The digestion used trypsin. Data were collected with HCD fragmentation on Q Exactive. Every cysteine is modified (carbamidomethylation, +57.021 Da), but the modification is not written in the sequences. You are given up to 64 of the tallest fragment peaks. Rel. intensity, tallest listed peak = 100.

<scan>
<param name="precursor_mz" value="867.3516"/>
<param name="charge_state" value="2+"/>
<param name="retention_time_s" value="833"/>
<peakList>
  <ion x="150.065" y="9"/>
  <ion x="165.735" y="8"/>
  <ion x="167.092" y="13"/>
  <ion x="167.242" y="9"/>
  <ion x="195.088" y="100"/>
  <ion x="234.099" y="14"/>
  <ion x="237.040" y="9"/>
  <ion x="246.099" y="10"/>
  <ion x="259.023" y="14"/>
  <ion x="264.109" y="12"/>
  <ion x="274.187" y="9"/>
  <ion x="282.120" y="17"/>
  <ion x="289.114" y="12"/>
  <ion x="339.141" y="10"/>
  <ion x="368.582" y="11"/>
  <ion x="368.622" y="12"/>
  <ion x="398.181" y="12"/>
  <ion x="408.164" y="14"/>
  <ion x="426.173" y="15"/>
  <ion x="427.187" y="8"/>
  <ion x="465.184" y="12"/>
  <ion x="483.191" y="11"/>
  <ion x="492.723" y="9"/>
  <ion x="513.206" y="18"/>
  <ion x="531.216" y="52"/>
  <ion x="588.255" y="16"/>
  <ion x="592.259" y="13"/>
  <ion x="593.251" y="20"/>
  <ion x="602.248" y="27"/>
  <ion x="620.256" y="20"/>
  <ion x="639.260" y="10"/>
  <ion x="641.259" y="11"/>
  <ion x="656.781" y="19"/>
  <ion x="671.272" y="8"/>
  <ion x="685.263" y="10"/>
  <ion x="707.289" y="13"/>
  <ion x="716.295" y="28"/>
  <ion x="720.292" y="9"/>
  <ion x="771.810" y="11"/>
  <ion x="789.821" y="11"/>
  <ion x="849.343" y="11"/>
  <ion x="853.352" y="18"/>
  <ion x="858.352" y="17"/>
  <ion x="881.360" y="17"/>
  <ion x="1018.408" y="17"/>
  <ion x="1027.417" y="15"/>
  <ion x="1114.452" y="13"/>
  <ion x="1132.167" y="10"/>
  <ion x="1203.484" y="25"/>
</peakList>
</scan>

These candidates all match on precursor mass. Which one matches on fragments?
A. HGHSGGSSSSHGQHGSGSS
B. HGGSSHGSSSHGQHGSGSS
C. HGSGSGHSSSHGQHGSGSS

C = HGSGSGHSSSHGQHGSGSS. Matched b and y ions per candidate: 13 for A, 15 for B and 17 for C.

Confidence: 99%
Annotation:
167.092  a2+
195.088  b2+
264.109  b3-H2O+
282.120  b3+
289.114  int GSGS
339.141  b4+
398.181  a5+
408.164  b5-H2O+
426.173  b5+
427.187  y9++
465.184  b6-H2O+
483.191  b6+
513.206  y6-H2O+
531.216  y6+
592.259  a7+
593.251  b13-H2O++
602.248  b13++
620.256  b7+
641.259  y7-H2O+
707.289  b8+
716.295  y8+
789.821  y18-H2O++
853.352  y9+
858.352  prec-H2O++
881.360  b10+
1018.408  b11+
1027.417  y11+
1114.452  y12+
1203.484  b13+